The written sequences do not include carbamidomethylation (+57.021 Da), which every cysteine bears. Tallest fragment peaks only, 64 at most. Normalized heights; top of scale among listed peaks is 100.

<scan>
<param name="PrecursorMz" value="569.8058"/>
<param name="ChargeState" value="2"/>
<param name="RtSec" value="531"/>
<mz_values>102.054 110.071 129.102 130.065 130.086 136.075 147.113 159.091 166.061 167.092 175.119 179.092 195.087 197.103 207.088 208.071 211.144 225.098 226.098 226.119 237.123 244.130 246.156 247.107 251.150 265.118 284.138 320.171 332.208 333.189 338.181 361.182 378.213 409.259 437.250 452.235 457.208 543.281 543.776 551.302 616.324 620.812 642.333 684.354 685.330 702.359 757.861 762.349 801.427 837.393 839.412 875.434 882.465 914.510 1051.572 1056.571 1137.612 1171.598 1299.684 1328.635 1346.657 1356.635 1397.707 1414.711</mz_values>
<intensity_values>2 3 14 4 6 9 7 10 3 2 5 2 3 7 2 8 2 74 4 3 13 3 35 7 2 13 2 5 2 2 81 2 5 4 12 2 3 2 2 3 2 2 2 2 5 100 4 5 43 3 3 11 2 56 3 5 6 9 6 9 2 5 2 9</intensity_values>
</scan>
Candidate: SHLVPLMDAR - 99%
PTMs: none
Monoisotopic mass: 1137.5965 Da
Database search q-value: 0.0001
Observed mass: 1137.597 Da
Order not fixed by the main ion series: P5-M7
Assignments: {"Imm-H": 110.07, "y1": 175.12, "a2": 197.10, "b2-H2O": 207.09, "int PL": 211.14, "b2": 225.10, "y2": 246.16, "int HL": 251.15, "b3-H2O": 320.17, "b3": 338.18, "y3": 361.18, "b4": 437.25, "int PLMD": 457.21, "y6-H2O": 684.35, "y6-NH3": 685.33, "y6": 702.36, "y7": 801.43, "b8-H2O": 875.43, "y8": 914.51, "y9": 1051.57}

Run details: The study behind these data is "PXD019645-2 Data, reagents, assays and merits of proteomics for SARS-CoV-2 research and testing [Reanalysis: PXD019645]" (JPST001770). Protein digestion was performed with trypsin. MS used: Orbitrap Fusion Lumos.